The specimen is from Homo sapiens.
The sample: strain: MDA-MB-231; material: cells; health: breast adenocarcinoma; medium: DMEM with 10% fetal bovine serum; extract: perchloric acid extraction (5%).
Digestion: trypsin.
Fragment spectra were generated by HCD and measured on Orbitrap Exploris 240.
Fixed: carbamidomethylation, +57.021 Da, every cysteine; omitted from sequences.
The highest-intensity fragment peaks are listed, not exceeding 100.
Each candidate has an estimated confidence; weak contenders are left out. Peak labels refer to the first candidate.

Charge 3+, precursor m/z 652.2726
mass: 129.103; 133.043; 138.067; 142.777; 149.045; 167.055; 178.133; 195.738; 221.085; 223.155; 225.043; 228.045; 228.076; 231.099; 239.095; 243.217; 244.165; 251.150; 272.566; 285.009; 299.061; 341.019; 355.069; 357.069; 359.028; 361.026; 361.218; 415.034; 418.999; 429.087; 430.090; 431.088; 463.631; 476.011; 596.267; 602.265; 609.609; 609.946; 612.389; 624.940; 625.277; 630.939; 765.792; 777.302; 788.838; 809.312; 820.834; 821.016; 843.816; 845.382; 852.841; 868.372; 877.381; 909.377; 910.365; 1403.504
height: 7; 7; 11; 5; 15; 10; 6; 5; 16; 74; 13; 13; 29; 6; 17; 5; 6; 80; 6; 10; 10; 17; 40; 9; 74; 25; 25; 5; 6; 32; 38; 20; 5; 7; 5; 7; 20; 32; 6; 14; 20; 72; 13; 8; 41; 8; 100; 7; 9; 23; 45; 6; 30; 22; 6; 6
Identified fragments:
133.043 immonium C(cam)
223.155 a2
251.150 b2
361.218 y3
630.939 precursor-64^3
765.792 y12^2
809.312 y13^2
820.834 y14-64^2
843.816 y14-18^2
852.841 y14^2
877.381 y15-64^2
909.377 y15^2
Candidates, best first:
  HLSSEEM(ox)M(ox)RECGDVSR | 90%
Formula: C74H123N25O31S3; Error: -1.0 ppm; Cleavages seen: 5 of 15; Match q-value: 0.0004; Measured neutral mass: 1953.796 Da; Residues whose order the peaks leave open: E5-D13, V14-R16